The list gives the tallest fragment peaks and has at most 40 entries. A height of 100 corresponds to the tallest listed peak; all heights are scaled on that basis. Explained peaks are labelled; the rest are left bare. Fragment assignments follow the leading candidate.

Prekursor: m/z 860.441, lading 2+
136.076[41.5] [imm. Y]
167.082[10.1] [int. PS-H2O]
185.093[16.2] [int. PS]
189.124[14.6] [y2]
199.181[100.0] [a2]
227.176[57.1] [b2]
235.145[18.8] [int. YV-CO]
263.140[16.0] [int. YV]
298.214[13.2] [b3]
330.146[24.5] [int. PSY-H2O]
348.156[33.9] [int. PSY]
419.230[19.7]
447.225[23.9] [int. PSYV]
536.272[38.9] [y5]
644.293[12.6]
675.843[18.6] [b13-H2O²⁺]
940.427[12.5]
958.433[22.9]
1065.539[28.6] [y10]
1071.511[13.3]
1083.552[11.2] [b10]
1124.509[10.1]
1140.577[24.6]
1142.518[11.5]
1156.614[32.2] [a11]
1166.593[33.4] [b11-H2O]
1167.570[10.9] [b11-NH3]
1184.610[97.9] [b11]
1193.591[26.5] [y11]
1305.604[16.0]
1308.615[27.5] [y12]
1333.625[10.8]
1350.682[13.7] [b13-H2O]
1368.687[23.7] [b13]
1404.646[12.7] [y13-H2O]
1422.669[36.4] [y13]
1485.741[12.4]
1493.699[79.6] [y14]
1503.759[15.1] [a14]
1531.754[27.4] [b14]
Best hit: IIANDQGNRTTPSYVA
Estimated probability: 60%
Other contenders: ILANDQGNRTTPSYVA 35%
These differ only by I and L, which have the same mass.

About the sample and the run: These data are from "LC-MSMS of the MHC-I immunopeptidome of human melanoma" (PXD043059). Taxonomy: Homo sapiens. Sample conditions: extract: MHC class I immunoprecipitated peptides. These peptides were analyzed without prior protease digestion. Mass spectrometer: orbitrap.